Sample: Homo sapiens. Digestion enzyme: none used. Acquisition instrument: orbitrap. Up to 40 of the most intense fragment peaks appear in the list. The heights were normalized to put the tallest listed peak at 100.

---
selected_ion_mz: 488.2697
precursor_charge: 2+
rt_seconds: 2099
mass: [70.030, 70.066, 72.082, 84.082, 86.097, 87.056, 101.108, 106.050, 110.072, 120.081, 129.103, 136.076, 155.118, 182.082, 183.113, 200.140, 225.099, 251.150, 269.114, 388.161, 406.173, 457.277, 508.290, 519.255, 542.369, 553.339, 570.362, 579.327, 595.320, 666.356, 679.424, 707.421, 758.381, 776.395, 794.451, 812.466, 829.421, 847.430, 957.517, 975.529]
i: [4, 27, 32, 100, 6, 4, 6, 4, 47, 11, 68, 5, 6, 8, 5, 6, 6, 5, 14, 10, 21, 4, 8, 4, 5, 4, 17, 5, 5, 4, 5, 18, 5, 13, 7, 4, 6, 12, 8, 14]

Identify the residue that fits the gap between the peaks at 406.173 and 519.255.
The gap comes to 113.082. The residue that fits is leucine or isoleucine (L/I), residue mass 113.084.

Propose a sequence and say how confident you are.
KASGIIHSY
Match confidence: very high

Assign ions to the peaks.
182.08  y1
269.11  y2
406.17  y3
519.26  y4
776.40  y7
847.43  y8
200.14  b2
457.28  b5
570.36  b6
707.42  b7
794.45  b8
388.16  y3-H2O
758.38  y7-H2O
829.42  y8-H2O
183.11  b2-NH3
553.34  b6-NH3
101.11  a1
542.37  a6
679.42  a7
975.53  p
225.10  internal-HS
251.15  internal-IH
84.08  Imm-K-NH3
86.10  Imm-L/I
110.07  Imm-H
136.08  Imm-Y

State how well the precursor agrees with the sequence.
Against the calculated m/z of 488.2665, the error is +6.5 ppm.

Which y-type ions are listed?
y1, y2, y3, y4, y7 and y8.

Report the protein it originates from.
Cytosolic carboxypeptidase-like protein 5 (AGBL5, Q8NDL9), residues 505 to 513.

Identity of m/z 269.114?
The peak at m/z 269.114 is assigned to y2, which represents the last 2 residues (SY), charge 1+.